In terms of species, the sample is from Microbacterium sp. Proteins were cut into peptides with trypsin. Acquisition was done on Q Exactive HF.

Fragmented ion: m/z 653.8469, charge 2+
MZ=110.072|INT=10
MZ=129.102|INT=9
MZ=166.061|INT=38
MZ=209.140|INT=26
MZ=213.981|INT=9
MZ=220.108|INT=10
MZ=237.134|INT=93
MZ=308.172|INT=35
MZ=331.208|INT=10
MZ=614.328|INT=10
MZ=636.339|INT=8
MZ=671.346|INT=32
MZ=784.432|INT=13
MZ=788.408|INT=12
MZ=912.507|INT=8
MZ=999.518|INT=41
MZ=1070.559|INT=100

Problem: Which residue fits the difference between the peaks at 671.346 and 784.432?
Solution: Here the gap is 113.086, a match for leucine or isoleucine (L/I) with its residue mass of 113.084.

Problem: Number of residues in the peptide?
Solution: A total of 13 residues.

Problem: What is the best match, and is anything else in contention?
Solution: VHASQLGPGEGVR [confident]

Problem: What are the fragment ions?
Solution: 110.072 (Imm-H), 209.140 (a2), 237.134 (b2), 308.172 (b3), 331.208 (y3), 614.328 (y6), 636.339 (b6), 671.346 (y7), 784.432 (y8), 999.518 (y10), 1070.559 (y11)

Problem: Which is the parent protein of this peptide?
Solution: Imidazolonepropionase (hutI, A0ACD4B7A1, Microbacterium maritypicum), residues 224 to 236.

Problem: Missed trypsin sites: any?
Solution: None were missed.

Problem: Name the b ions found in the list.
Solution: b2, b3 and b6.

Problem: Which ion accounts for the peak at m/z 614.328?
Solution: The peak at m/z 614.328 is assigned to y6, which represents the last 6 residues (PGEGVR), charge 1+.